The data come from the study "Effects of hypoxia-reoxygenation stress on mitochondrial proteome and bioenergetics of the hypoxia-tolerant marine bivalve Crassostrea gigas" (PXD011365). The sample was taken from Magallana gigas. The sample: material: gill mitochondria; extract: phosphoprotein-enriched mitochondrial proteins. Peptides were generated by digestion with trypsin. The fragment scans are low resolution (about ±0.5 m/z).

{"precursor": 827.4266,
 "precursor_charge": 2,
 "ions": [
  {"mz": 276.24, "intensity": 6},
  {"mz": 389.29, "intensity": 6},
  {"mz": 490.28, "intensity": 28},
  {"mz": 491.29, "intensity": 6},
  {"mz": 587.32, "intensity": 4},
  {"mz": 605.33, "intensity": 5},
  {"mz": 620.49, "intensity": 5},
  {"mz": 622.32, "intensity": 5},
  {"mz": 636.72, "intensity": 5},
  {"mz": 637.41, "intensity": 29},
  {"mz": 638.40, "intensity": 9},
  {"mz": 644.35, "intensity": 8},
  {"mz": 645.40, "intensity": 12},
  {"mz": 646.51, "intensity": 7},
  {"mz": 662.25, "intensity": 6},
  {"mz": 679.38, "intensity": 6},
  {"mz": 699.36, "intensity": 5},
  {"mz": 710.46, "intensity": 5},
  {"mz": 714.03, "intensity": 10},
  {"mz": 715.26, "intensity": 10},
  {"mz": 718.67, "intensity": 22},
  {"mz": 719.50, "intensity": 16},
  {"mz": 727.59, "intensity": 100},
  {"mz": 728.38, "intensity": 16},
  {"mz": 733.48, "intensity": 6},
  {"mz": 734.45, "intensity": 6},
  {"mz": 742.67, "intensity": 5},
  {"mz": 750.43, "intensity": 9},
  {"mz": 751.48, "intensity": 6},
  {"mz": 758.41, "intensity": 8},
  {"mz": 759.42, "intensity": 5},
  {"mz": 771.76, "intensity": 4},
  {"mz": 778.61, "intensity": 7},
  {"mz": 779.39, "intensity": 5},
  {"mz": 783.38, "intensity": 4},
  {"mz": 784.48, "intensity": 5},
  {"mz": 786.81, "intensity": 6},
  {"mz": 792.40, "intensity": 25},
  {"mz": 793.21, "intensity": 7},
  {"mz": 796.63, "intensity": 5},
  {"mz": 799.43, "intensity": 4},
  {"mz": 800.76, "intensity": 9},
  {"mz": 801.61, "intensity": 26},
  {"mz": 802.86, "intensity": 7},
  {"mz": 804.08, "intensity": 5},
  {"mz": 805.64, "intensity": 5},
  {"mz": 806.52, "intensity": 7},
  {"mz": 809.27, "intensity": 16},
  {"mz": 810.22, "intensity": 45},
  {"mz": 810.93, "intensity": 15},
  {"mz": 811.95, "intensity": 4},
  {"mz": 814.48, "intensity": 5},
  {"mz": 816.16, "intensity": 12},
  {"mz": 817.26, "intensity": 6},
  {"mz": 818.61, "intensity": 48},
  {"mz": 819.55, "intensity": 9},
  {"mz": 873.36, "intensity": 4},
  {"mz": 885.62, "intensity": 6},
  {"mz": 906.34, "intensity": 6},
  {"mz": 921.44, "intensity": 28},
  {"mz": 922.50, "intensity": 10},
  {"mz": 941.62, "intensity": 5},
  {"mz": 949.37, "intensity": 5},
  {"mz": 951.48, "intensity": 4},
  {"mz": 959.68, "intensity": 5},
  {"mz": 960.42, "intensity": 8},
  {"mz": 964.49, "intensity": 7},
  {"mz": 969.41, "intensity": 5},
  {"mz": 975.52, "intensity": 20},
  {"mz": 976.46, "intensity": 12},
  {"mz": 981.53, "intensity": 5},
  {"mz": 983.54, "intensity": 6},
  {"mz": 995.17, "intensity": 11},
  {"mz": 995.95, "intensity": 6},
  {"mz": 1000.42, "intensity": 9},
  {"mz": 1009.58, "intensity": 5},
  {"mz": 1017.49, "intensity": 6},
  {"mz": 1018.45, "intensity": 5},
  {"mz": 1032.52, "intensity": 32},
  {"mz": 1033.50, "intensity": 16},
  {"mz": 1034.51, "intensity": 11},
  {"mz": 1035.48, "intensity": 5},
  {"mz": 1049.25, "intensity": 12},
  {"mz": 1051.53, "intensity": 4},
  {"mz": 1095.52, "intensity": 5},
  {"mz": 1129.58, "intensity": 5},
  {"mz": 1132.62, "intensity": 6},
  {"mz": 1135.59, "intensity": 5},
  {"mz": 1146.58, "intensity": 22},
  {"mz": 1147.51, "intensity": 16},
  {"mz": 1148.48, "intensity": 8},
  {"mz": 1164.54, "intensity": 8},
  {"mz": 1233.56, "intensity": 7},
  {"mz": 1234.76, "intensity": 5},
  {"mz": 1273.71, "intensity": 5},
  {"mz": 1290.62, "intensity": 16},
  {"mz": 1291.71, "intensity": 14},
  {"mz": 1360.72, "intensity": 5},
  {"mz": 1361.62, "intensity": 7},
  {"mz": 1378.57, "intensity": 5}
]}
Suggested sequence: SLYGSNGPQLFTIEK (very strong)
Modified residues: none; Bonds covered: 10 of 14; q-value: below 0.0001; Precursor neutral mass: 1652.839 Da; Stretches of unproven order: S1-L2, S5-N6, P8-Q9, E14-K15
Explained peaks:
276.24 y(2)
389.29 y(3)
490.28 y(4)
637.41 y(5)
750.43 y(6)
975.52 y(8)
1032.52 y(9)
1233.56 y(11)
1290.62 y(12)
727.59 y(13)(2+)
622.32 b(6)
679.38 b(7)
1017.49 b(10)
1164.54 b(11)
1378.57 b(13)
733.48 y(6)-NH3
1129.58 y(10)-NH3
1273.71 y(12)-NH3
605.33 b(6)-NH3
662.25 b(7)-NH3
758.41 b(8)-H2O
1000.42 b(10)-NH3
1360.72 b(13)-H2O
1361.62 b(13)-NH3
1146.58 y(10) or b(11)-H2O
818.61 precursor-H2O(2+)
491.29 y(4) iso1
638.40 y(5) iso1
976.46 y(8) iso1
1033.50 y(9) iso1
1291.71 y(12) iso1